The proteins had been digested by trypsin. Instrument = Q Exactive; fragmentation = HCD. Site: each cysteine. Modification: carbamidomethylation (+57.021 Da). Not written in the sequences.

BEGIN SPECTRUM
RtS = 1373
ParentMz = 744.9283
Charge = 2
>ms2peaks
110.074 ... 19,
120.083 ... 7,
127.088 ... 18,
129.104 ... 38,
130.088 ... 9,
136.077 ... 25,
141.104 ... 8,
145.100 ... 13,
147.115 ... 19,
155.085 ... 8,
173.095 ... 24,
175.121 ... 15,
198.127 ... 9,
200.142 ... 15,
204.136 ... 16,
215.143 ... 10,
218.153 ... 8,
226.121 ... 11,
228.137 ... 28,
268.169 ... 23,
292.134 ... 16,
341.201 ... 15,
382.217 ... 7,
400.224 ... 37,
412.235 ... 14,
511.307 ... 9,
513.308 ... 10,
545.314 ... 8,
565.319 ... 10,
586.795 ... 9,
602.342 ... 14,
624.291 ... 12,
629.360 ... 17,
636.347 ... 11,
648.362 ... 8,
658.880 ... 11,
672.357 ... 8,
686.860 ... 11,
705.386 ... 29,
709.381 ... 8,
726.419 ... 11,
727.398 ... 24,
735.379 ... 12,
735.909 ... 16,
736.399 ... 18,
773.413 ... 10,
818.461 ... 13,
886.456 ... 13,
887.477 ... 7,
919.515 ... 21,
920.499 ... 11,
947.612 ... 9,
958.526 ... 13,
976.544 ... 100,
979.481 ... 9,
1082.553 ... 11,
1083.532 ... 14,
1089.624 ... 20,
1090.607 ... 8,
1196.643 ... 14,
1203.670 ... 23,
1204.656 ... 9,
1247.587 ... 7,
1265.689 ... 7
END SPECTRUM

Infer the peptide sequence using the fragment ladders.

The precursor at m/z 744.9283, charge 2+, has a neutral mass of 1487.842 Da.

y ladder, read from the C-terminal end, beginning with water plus a proton (19.018):
y1 147.115: +128.097 = K
y2 204.136: +57.021 = G
y3 341.201: +137.065 = H
y4 412.235: +71.034 = A
y5 511.307: +99.072 = V
y6 648.362: +137.055 = H
y7 705.386: +57.024 = G
y8 818.461: +113.075 = L/I
y9 919.515: +101.054 = T
y10 976.544: +57.029 = G
y11 1089.624: +113.080 = L/I
y12 1203.670: +114.046 = N
The last y ion falls 285.18 short of MH+, which corresponds to residues left unassigned

Beginning at a proton (1.007), read the b ions from the N-terminus:
b2 173.095: +172.088 = a gap that could be A + T
b4 400.224: +227.129 = a gap that could be A + R, or L/I + N, or Q + V
b5 513.308: +113.084 = L/I

The complement of y 1203.670 lies 113.09 from b 173.095: L/I

Partial sequence: [gap 172.088]LNLGTLGHVAHGK. Read L as L or I.

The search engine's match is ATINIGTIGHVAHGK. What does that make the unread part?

- AT: calculated 172.085, observed 172.088
The peptide's calculated mass is 1487.821 Da.

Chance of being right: 0.99
Fragment matches: 147.12 (y1) | 204.14 (y2) | 341.20 (y3) | 412.24 (y4) | 511.31 (y5) | 648.36 (y6) | 705.39 (y7) | 818.46 (y8) | 919.52 (y9) | 976.54 (y10) | 1089.62 (y11) | 545.31 (y11(2+)) | 1203.67 (y12) | 602.34 (y12(2+)) | 658.88 (y13(2+)) | 173.10 (b2) | 400.22 (b4) | 513.31 (b5) | 129.10 (y1-H2O) | 130.09 (y1-NH3) | 958.53 (y10-H2O) | 155.09 (b2-H2O) | 268.17 (b3-H2O) | 382.22 (b4-H2O) | 145.10 (a2) | 735.91 (p-H2O(2+)) | 736.40 (p-NH3(2+)) | 200.14 (internal IN-CO) | 228.14 (internal IN) | 110.07 (imm(H))